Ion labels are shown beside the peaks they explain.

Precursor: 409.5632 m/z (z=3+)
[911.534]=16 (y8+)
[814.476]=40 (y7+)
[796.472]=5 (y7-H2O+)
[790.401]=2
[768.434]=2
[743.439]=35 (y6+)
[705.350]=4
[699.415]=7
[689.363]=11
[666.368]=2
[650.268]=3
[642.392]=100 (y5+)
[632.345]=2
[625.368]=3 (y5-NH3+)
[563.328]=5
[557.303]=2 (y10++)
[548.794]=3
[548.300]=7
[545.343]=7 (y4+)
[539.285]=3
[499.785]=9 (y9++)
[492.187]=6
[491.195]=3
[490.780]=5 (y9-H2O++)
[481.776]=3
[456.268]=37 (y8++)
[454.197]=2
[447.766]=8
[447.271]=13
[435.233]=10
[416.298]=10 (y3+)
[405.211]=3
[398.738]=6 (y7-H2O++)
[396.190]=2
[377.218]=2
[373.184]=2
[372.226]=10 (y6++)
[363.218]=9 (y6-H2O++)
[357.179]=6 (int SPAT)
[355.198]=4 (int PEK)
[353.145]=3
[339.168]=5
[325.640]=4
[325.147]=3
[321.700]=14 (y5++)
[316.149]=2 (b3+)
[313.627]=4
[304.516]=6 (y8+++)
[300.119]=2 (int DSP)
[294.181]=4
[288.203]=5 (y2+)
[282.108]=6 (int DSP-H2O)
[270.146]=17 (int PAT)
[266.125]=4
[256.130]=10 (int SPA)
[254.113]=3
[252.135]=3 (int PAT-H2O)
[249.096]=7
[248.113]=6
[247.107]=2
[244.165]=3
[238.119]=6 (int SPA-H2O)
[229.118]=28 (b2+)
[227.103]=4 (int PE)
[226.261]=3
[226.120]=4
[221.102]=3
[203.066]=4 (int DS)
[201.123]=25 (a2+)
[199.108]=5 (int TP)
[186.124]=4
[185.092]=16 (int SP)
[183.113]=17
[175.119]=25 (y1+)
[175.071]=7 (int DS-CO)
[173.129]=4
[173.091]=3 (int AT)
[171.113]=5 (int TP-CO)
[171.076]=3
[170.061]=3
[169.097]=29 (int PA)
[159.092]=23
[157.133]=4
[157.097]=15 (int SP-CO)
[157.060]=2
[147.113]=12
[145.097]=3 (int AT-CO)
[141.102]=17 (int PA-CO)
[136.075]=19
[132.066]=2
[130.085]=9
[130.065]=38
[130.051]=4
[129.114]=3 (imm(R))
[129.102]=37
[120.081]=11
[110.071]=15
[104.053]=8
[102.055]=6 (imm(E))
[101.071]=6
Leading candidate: LDSPATPEKIR
ID confidence: 99%
Modified residues: none
Chemical formula: C53H91N15O18
Precursor mass error: +0.9 ppm
Explained intensity: 59%
Cleavages seen: 10 of 10
From protein: Xanthine dehydrogenase/oxidase (XDH, P47989)
Location: 1297-1307
Observed mass: 1225.668 Da
Residues the ladder does not order: none

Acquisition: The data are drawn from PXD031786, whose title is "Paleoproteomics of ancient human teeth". The sample comes from Homo sapiens. Proteins briefly migrated on SDS-PAGE, excised as a single band, cysteines alkylated, trypsin digested; label-free shotgun LC-MS/MS on an Orbitrap Exploris 480. Digestion protease: trypsin. What were the spectra measured on? Orbitrap Exploris 480.